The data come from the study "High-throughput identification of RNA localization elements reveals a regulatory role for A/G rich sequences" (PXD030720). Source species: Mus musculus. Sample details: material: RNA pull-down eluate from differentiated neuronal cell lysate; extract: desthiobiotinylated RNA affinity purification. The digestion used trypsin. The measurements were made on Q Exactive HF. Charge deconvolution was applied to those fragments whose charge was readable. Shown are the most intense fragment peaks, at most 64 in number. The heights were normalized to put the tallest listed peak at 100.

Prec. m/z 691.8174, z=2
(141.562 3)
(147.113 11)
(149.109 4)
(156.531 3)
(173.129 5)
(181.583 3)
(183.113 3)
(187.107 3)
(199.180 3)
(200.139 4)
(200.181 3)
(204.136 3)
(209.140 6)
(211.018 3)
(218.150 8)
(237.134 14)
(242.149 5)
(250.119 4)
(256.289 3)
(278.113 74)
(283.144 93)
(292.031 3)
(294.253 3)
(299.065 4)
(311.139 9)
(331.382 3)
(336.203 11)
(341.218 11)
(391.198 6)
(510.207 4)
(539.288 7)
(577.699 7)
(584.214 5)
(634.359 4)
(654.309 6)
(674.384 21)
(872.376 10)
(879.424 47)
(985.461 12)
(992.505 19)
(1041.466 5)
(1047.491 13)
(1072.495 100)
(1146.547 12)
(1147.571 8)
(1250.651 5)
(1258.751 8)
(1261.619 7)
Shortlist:
- FYSLW(diox)DTGYAK (probable, 90%)
Modified residues: dioxidation on W5 | Theoretical neutral mass: 1381.6190 Da | Precursor mass error: +0.9 ppm | Share of listed intensity explained: 42% | Cleavages seen: 6 of 10 | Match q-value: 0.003 | Source protein: Dolichyl-diphosphooligosaccharide--protein glycosyltransferase subunit STT3B (Stt3b, Q3TDQ1) | Location: 381-391 | Taxon: Mus musculus | Measured neutral mass: 1381.620 Da | Residues whose order the peaks leave open: F1-Y2, D6-Y9
Fragment ions:
y1 147.113
y2 218.150
y6 654.309
y7 872.376
y8 985.461
y9 1072.495
b2 311.139
y2-H2O 200.139
a2 283.144